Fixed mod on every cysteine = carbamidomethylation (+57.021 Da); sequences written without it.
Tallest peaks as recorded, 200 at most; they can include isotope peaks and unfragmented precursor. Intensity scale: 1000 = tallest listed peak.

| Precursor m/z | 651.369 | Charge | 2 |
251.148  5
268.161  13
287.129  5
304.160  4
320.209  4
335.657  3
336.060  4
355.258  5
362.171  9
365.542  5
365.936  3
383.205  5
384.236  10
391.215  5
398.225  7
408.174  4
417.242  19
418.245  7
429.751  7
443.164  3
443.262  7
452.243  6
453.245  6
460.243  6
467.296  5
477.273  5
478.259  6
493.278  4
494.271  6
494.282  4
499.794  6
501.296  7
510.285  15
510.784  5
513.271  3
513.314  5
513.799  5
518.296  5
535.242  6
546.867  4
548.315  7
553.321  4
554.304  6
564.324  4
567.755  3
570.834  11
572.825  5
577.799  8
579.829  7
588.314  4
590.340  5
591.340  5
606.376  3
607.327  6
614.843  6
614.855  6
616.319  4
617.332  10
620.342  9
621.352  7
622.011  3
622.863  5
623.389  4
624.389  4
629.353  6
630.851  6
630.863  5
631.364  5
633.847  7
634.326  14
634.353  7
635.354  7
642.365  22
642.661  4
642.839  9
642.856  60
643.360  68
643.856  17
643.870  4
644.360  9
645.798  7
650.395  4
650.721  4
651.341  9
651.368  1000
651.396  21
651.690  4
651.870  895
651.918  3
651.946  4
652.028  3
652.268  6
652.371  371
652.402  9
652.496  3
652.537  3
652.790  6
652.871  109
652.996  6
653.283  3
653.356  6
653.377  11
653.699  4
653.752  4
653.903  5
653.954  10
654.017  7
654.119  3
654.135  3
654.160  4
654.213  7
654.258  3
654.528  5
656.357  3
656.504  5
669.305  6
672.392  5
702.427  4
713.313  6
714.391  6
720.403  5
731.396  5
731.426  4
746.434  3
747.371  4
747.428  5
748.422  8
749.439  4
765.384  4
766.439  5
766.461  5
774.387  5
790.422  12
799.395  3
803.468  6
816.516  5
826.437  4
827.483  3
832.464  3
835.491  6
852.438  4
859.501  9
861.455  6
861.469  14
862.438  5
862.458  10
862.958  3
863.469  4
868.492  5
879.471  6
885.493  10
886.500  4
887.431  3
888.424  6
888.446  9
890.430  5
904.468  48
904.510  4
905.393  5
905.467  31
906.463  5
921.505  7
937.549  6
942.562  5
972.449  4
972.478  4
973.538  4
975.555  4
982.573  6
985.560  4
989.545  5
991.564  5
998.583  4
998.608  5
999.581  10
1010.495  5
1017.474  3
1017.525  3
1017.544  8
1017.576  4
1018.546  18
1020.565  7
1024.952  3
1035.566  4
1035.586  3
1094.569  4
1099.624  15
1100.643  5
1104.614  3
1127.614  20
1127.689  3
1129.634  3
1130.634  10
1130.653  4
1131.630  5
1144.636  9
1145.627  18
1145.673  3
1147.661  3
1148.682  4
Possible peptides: {"GPLINRPHLER": "confident"}
Modified residues: none
Calculated monoisotopic mass: 1300.7364 Da
Bonds covered: 8 of 10
Neutral mass: 1300.723 Da
Stretches of unproven order: N5-P7
What each peak is: 304.160 y(2)+, 417.242 y(3)+, 554.304 y(4)+, 921.505 y(7)+, 1147.661 y(9)+, 622.863 y(10)++, 268.161 b(3)+, 885.493 b(8)+, 443.262 b(8)++, 998.583 b(9)+, 499.794 b(9)++, 1127.614 b(10)+, 564.324 b(10)++, 287.129 y(2)-NH3+, 634.326 y(5)-NH3+, 790.422 y(6)-NH3+, 904.468 y(7)-NH3+, 452.243 y(7)-H2O++, 1017.544 y(8)-NH3+, 1129.634 y(9)-H2O+, 1130.634 y(9)-NH3+, 477.273 b(5)-H2O+, 478.259 b(5)-NH3+, 731.426 b(7)-NH3+, 868.492 b(8)-NH3+, 1099.624 a(10)+, 642.365 prec-H2O++, 642.856 prec-NH3++, 651.368 prec++, 391.215 int RPH, 418.245 y(3)+ iso1, 643.360 prec-NH3++ iso1, 651.870 prec++ iso1, 886.500 b(8)+ iso1, 905.467 y(7)-NH3+ iso1, 906.463 y(7)-NH3+ iso2, 1131.630 y(9)-NH3+ iso1

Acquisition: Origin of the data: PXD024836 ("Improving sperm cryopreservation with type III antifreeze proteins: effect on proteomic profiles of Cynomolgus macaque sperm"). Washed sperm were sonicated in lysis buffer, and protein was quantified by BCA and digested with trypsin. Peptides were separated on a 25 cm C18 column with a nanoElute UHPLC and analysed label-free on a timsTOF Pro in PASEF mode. Enzyme: trypsin. The instrument in this experiment was timsTOF Pro.